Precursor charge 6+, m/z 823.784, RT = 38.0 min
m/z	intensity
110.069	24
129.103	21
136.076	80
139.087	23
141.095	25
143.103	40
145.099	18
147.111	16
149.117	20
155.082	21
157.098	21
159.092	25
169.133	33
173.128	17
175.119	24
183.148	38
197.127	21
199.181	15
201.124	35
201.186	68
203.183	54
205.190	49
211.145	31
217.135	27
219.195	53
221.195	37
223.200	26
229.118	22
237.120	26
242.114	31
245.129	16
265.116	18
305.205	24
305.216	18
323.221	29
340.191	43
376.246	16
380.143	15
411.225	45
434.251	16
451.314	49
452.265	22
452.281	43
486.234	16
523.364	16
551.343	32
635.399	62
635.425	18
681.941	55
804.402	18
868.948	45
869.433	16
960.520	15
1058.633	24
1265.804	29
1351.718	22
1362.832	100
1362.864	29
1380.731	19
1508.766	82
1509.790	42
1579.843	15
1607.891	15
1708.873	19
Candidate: (itraq8)-FVPREEGPYEVEVTYDGVPVPGSPFPLEALPPTK(itraq8)PSK(itraq8) (tentative, 60%); or another sequence or form (tentative, 40%)
Matched peaks: 136.076 = immonium Y; 242.114 = PGS internal; 380.143 = TYD internal; 411.225 = PLEA internal; 451.314 = y1; 452.281 = b1; 486.234 = PGSPF internal; 523.364 = a2; 551.343 = b2; 635.399 = y3; 681.941 = y7++; 868.948 = b12++; 1265.804 = y6; 1362.864 = y7; 1508.766 = b10

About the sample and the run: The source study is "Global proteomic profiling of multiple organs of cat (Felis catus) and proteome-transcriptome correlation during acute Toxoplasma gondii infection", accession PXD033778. The sample material stems from Felis catus. Conditions of this sample: time: 7 days post-infection. Proteolysis was carried out with trypsin. Data acquired on TripleTOF 5600.